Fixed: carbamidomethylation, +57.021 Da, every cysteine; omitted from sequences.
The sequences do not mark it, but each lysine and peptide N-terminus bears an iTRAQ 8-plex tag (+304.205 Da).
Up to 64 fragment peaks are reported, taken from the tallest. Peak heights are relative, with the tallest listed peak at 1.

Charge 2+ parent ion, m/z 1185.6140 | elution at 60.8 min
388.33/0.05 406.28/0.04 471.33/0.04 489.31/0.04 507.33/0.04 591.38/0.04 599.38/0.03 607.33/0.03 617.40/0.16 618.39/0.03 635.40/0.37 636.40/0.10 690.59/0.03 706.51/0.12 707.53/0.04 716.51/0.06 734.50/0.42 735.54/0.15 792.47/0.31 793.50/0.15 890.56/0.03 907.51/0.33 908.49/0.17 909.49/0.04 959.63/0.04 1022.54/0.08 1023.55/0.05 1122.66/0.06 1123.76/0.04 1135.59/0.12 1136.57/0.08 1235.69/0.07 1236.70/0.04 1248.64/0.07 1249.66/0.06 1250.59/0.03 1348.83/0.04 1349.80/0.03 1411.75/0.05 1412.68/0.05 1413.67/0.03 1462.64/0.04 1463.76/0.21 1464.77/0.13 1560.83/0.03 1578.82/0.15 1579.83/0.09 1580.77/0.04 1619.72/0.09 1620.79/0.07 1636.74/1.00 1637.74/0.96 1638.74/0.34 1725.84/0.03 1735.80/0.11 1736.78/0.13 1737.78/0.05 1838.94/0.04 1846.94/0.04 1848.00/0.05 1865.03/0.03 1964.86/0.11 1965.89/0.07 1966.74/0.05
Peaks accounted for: 792.47 is y6 | 907.51 is y7 +D | 1022.54 is y8 +D | 1135.59 is y9 +L | 1248.64 is y10 +I | 1411.75 is y11 +Y | 1636.74 is y13 +PQ | 1735.80 is y14 +V | 1964.86 is y16 +TQ | 406.28 is b1 +T | 507.33 is b2 +T | 635.40 is b3 +Q | 734.50 is b4 +V | 959.63 is b6 +PQ | 1122.66 is b7 +Y | 1235.69 is b8 +I | 1348.83 is b9 +L | 1463.76 is b10 +D | 1578.82 is b11 +D | 1725.84 is b12 +F | 1838.94 is b13 +I | 890.56 is y7-NH3 | 1619.72 is y13-NH3 | 1846.94 is y15-NH3 | 489.31 is b2-H2O | 617.40 is b3-H2O | 716.51 is b4-H2O | 1560.83 is b11-H2O | 607.33 is a3 | 706.51 is a4 or y11++ | 636.40 is b3 M+1 | 735.54 is b4 M+1 | 793.50 is y6 M+1 | 908.49 is y7 M+1 | 1023.55 is y8 M+1 | 1123.76 is b7 M+1 | 1136.57 is y9 M+1 | 1236.70 is b8 M+1 | 1249.66 is y10 M+1 | 1349.80 is b9 M+1 | 1412.68 is y11 M+1 | 1464.77 is b10 M+1 | 1579.83 is b11 M+1 | 1620.79 is y13-NH3 M+1 | 1637.74 is y13 M+1 | 1736.78 is y14 M+1 | 1848.00 is y15-NH3 M+1 | 1965.89 is y16 M+1
Putative peptide: TTQVPQYILDDFIQNDR - confident, 99%
Formula: C98[13C]7H164N27[15N]O34 | Mass error: -1.5 ppm | Intensity explained: 88% | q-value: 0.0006 | Source protein: ATP-dependent RNA helicase A (Dhx9, A0A8I6ABZ7) | Protein positions: 421-437 | Precursor neutral mass: 2369.213 Da | Residues the ladder does not order: P5-Q6, Q14-R17

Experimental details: organism=Rattus rattus. Sample conditions: material: INS-1E insulinoma cells; strain: INS-1E. Protein digestion was performed with trypsin. Instrument and fragmentation method: LTQ Orbitrap Velos, CID. Fragment m/z values are accurate only to about 0.5.